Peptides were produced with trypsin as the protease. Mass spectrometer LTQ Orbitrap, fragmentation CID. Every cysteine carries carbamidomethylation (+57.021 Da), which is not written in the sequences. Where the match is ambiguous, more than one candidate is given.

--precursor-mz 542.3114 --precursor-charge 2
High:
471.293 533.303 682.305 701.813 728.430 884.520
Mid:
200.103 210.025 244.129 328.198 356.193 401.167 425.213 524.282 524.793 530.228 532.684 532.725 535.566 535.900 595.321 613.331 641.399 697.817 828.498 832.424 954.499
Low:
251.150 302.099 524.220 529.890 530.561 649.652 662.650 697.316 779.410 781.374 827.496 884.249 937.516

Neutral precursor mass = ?
The value is 1082.608 Da, the product of (m/z − 1.00728) and 2.

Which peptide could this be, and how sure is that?
AQGVSVAPVQK, 99%

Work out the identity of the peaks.
471.293 y4, 641.399 y6, 728.430 y7, 827.496 y8, 884.520 y9, 200.103 b2, 356.193 b4, 613.331 b7, 937.516 b10, 425.213 b5-H2O, 524.282 b6-H2O, 595.321 b7-H2O, 328.198 a4, 533.303 precursor-H2O^2, 244.129 GVS internal

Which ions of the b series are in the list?
b2, b4, b7 and b10.